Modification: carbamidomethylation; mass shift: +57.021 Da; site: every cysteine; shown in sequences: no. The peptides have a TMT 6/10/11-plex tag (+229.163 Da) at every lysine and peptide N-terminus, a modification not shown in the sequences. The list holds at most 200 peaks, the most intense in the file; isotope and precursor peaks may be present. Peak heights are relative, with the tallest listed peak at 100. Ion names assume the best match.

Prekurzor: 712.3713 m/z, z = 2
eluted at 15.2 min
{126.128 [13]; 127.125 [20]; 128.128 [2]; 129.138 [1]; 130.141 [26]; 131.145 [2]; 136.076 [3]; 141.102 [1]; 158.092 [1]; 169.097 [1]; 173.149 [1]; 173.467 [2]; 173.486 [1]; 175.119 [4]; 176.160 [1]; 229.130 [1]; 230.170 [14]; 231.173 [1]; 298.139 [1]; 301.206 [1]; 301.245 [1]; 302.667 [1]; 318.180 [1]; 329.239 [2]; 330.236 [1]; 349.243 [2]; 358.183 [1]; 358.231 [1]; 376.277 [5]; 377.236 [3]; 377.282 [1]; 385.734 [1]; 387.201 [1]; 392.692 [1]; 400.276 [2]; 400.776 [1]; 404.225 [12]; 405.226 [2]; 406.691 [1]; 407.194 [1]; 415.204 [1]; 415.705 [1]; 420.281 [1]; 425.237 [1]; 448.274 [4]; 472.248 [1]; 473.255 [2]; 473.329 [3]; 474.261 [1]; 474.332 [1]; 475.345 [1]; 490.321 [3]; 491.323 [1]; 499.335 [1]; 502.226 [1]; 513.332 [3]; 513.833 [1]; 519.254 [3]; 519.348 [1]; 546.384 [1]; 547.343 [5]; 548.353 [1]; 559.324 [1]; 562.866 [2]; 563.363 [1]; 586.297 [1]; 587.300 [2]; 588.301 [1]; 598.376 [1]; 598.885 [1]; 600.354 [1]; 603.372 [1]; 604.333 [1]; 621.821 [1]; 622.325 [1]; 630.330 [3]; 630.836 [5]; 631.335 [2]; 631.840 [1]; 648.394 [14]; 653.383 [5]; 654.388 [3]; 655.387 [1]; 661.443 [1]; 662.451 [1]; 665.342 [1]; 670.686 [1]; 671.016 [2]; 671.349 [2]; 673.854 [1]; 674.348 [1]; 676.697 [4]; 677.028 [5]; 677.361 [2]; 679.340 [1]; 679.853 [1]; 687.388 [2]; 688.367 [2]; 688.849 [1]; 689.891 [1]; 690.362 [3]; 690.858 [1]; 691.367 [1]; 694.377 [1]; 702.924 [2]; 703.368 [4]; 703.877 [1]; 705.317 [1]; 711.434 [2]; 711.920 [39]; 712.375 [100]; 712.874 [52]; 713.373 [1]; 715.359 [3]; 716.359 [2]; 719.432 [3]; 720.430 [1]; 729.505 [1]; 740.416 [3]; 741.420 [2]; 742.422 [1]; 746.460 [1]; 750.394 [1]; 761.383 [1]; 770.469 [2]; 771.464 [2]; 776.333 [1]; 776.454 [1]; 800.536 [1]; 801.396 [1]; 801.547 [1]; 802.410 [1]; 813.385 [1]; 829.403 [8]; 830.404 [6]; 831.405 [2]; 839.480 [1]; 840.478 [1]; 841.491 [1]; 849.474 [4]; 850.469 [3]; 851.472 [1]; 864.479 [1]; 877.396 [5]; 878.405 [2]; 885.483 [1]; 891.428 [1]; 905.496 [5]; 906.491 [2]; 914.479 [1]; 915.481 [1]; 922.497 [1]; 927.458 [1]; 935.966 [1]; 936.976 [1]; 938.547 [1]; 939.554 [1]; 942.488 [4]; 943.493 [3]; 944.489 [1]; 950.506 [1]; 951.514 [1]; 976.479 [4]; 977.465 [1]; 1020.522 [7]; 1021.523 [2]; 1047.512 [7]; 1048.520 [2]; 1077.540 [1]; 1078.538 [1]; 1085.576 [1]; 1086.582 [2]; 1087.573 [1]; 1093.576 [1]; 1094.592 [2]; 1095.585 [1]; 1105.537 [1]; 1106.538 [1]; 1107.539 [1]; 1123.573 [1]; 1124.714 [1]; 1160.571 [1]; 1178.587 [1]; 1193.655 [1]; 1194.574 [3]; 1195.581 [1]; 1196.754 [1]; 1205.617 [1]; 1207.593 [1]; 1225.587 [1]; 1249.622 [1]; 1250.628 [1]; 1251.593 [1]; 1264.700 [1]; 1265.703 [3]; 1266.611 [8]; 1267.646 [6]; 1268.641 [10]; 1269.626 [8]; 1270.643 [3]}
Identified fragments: 175.119 -> y1; 404.225 -> y4; 519.254 -> y5; 705.317 -> y7; 877.396 -> y9; 976.479 -> y10; 1047.512 -> y11; 377.236 -> b1; 448.274 -> b2; 547.343 -> b3; 648.394 -> b4; 719.432 -> b5; 776.454 -> b6; 905.496 -> b7; 1020.522 -> b8; 1077.540 -> b9; 1178.587 -> b10; 1249.622 -> b11; 158.092 -> y1-NH3; 229.130 -> y2-NH3; 387.201 -> y4-NH3; 502.226 -> y5-NH3; 1160.571 -> b10-H2O; 349.243 -> a1; 420.281 -> a2; 519.348 -> a3; 703.368 -> precursor-H2O²⁺; 712.375 -> precursor²⁺; 230.170 -> intact tag; 126.128 -> reporter ion; 127.125 -> reporter ion; 128.128 -> reporter ion; 129.138 -> reporter ion; 130.141 -> reporter ion; 131.145 -> reporter ion; 231.173 -> intact tag 13C; 405.226 -> y4 13C; 712.874 -> precursor²⁺ 13C; 713.373 -> precursor²⁺ 13C2; 720.430 -> b5 13C; 878.405 -> y9 13C; 1021.523 -> b8 13C; 1048.520 -> y11 13C; 1078.538 -> b9 13C; 1250.628 -> b11 13C
Interpretation: FAVTAGEDGTAR - firm
Error: -1.8 ppm; Share of listed intensity explained: 53%; Bonds covered: 11 of 11; Protein match: Uncharacterized protein (CHLRE_16g678808v5, A0A2K3CU23); Location: 818-829; Protein's organism: Chlamydomonas reinhardtii; Measured neutral mass: 1422.728 Da

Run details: Organism(s): Chlamydomonas reinhardtii. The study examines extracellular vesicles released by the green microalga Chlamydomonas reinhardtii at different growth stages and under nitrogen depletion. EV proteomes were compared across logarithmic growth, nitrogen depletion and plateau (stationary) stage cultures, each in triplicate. Experimental condition: material: extracellular vesicles from culture medium. The proteins had been digested by trypsin. Instrument used: Orbitrap Fusion. Fragmentation used: HCD.